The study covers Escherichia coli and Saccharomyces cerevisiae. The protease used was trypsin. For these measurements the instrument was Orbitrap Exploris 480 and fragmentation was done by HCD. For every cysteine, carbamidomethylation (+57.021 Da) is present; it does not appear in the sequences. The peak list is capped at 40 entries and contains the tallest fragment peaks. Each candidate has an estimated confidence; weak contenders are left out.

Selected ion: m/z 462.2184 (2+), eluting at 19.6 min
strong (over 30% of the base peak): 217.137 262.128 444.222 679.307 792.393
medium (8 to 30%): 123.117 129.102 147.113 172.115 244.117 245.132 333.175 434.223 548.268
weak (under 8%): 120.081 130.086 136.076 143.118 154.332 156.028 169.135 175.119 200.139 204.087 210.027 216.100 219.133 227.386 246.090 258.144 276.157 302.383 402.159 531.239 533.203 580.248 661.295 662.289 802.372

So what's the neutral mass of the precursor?
922.422 Da [(m/z − 1.00728) × 2].

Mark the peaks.
y1-H2O = 129.10 | y1-NH3 = 130.09 | y1 = 147.11 | internal NT = 216.10 | a2 = 217.14 | b2 = 245.13 | internal MN = 246.09 | y2-H2O = 258.14 | y2 = 276.16 | y3 = 333.18 | internal NTGE = 402.16 | y4 = 434.22 | y5-NH3 = 531.24 | y5 = 548.27 | y6-H2O = 661.30 | y6 = 679.31 | y7 = 792.39

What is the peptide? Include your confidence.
{"MLMNTGEK": "firm"}

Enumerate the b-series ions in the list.
b2.

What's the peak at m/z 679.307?
The peak at m/z 679.307 is y6: the last 6 residues (MNTGEK), charge 1+.

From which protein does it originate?
Glycerol kinase (glpK, P0A6F4, Escherichia coli), residues 272 to 279.